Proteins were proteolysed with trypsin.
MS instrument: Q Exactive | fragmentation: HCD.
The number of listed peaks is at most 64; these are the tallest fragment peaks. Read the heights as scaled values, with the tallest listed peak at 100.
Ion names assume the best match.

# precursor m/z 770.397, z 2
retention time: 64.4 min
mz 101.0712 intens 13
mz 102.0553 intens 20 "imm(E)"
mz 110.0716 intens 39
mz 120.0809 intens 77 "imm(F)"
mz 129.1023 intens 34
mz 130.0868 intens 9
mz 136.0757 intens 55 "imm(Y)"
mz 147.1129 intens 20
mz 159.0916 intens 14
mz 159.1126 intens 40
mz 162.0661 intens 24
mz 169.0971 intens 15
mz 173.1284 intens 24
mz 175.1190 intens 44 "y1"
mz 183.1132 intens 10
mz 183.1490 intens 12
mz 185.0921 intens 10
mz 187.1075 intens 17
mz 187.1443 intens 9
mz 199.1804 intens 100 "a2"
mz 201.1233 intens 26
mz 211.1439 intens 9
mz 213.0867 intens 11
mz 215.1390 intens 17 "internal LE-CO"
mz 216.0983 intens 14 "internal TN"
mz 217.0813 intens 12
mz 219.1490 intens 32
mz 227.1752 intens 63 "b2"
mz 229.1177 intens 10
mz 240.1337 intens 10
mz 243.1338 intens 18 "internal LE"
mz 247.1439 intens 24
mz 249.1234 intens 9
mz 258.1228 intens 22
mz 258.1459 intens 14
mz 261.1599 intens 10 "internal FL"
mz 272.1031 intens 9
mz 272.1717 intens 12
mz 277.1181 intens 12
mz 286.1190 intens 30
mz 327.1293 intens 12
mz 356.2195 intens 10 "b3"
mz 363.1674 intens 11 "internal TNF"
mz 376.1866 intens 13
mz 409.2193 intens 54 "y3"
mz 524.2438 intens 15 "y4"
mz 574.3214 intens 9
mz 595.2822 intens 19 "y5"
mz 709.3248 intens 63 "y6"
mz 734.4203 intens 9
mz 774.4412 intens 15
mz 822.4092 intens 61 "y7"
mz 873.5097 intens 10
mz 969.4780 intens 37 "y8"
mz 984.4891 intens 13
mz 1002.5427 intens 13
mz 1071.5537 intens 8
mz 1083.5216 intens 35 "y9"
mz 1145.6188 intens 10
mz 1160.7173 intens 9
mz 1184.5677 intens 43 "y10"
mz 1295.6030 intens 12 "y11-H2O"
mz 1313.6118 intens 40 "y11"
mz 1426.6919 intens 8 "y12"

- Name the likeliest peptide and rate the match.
  ILETNFLNADAYR, 0.99

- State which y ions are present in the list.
  y1, y3, y4, y5, y6, y7, y8, y9, y10, y11 and y12.